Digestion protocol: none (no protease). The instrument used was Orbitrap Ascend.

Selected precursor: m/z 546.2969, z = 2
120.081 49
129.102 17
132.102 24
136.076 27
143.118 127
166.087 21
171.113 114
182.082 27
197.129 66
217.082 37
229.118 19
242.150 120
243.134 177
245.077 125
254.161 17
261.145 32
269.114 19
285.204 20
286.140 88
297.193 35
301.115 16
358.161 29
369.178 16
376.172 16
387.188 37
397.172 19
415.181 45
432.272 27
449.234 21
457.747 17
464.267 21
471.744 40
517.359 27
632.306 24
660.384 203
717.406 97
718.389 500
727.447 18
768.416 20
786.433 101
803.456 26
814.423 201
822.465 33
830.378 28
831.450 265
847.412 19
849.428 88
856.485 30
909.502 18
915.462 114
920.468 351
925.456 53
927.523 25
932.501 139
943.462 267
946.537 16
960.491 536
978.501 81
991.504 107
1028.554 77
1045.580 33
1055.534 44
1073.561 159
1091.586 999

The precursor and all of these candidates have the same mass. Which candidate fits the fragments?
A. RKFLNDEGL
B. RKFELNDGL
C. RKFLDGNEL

Option C. Ion types: b and y; matched: 4 for A, 4 for B and 8 for C.

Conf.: 99%
Matched peaks: 132.102 -> y1, 261.145 -> y2, 285.204 -> b2, 432.272 -> b3, 660.384 -> b5, 717.406 -> b6, 831.450 -> b7, 960.491 -> b8, 243.134 -> y2-H2O, 358.161 -> y3-NH3, 415.181 -> y4-NH3, 814.423 -> b7-NH3, 943.462 -> b8-NH3, 471.744 -> b8-H2O++, 803.456 -> a7, 932.501 -> a8, 1091.586 -> prec, 286.140 -> LDG internal, 301.115 -> GNE internal, 120.081 -> imm F
Likely also present: VAAMPRPVSY (2+), giving 171.113 -> b2, 182.082 -> y1, 242.150 -> b3, 269.114 -> y2, 718.389 -> y6, 822.465 -> b8, 849.428 -> y7, 909.502 -> b9, 920.468 -> y8, 991.504 -> y9